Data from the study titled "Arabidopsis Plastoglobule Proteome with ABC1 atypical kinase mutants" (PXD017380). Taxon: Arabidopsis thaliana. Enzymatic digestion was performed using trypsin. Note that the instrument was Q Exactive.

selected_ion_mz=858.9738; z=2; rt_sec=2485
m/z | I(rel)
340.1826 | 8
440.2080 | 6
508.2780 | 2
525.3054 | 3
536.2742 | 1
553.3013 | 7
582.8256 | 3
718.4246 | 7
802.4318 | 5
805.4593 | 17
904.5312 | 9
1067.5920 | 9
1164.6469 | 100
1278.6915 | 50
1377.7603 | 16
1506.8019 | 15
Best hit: LPEVNPYVSPSLFVR 99%
Chemical formula: C81H125N19O22
Precursor error: +4.9 ppm
Intensity explained: 94%
Cleavages seen: 9 of 14
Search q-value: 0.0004
Order not shown by the fragments: P10-R15
Fragment assignments: 718.4246 y6 | 805.4593 y7 | 904.5312 y8 | 1067.5920 y9 | 1164.6469 y10 | 582.8256 y10^2+ | 1278.6915 y11 | 1377.7603 y12 | 1506.8019 y13 | 802.4318 y14^2+ | 553.3013 b5 | 536.2742 b5-NH3 | 525.3054 a5